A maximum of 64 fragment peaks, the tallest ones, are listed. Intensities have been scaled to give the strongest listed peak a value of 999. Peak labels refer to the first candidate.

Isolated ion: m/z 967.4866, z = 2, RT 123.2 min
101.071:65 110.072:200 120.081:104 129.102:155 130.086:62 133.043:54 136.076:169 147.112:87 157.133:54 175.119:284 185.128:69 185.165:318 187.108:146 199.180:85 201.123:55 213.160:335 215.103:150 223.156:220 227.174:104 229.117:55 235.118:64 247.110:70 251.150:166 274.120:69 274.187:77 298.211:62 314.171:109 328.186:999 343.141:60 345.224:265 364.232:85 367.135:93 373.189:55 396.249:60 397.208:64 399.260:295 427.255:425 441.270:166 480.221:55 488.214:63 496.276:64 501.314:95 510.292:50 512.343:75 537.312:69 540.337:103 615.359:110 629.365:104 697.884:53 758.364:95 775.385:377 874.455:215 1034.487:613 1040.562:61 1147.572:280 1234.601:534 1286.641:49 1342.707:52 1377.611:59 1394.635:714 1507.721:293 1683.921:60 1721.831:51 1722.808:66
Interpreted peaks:
175.119: y1+
274.187: y2+
345.224: y3+
501.314: y5+
615.359: y6+
775.385: y7+
874.455: y8+
1034.487: y9+
1147.572: y10+
1234.601: y11+
1394.635: y12+
1507.721: y13+
213.160: b2+
328.186: b3+
427.255: b4+
540.337: b5+
758.364: y7-NH3+
1377.611: y12-NH3+
185.165: a2+
399.260: a4+
512.343: a5+
187.108: int(DV-CO)
201.123: int(SL)
215.103: int(DV)
229.117: int(LD)
274.120: int(LC[Carbamidomethyl])
373.189: int(VLC[Carbamidomethyl])
441.270: int(LDVL)
488.214: int(DVLC[Carbamidomethyl])
133.043: Imm-C(cam)
Best hit: VLDVLC[Carbamidomethyl]SLC[Carbamidomethyl]VC[Carbamidomethyl]NGVAVR
Reliability: 99%
Formula: C80H140N24O25S3
Cleavages seen: 14 of 16
Protein: Ryanodine receptor 1 (Ryr1, E9PZQ0)
Position in protein: 600-616
Protein's organism: Mus musculus
Measured neutral mass: 1932.959 Da
Residues the ladder does not order: V1-L2, G13-V14

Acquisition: Sample species: Mus musculus. Label-free quantitative proteomics of integral membrane fractions from brain and other organs of adult wild-type mice, used to compare the abundance of calcium transport systems (PMCA, NCX, SERCA) across tissues. There is one run per tissue. Sample conditions: genotype: wild type; material: skeletal muscle; extract: integral membrane fraction (carbonate-extracted); time: adult. Digestion: trypsin.